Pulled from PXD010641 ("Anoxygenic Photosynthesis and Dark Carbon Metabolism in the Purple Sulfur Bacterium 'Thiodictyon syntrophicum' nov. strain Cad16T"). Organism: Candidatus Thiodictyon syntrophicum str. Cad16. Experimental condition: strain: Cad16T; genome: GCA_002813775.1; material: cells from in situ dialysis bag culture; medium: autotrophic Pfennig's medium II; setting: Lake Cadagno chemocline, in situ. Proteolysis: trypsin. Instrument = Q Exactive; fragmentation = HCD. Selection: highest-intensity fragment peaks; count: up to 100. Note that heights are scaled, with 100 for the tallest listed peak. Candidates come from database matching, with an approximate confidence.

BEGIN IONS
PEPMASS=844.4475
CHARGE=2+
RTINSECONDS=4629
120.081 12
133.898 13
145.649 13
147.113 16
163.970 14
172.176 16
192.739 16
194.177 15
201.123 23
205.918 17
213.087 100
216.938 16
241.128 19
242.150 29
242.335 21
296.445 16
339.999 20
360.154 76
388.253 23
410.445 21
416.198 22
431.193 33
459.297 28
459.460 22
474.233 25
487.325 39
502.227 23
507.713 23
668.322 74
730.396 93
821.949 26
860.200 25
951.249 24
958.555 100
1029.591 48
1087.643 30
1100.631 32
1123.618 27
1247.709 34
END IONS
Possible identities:
1. EVPDFAAGDTVVVQIK, secure
Modified residues: none
Formula: C76H122N18O25
Calculated monoisotopic mass: 1686.8829 Da
Intensity explained: 45%
Bonds covered: 8 of 15
Neutral mass: 1686.880 Da
Residues whose order the peaks leave open: E1-V2, P3-D4, G8-V12, Q14-I15
Assigned peaks: 120.081 [imm F]; 147.113 [y1]; 201.123 [a2]; 360.154 [int(PDF)]; 388.253 [y3]; 431.193 [int(PDFA)]; 487.325 [y4]; 502.227 [int(PDFAA)]; 730.396 [y14++]; 958.555 [y9]; 1029.591 [y10]; 1100.631 [y11]; 1247.709 [y12]